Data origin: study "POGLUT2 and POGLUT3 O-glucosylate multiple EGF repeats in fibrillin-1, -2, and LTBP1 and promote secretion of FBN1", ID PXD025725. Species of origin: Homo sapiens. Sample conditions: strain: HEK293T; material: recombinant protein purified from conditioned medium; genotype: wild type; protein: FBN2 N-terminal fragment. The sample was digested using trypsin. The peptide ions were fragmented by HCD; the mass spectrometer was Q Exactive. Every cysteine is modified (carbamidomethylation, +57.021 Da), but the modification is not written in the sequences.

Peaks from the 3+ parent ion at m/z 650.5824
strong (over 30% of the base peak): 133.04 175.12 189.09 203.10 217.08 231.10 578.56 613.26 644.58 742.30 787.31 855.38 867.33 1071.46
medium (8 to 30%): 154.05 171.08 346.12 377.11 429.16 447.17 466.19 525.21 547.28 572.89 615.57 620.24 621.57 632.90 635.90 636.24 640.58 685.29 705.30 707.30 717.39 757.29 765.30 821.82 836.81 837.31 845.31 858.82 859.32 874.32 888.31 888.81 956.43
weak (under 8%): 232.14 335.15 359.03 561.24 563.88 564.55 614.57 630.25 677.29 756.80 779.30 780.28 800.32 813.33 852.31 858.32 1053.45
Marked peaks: -
Assignment: no reliable match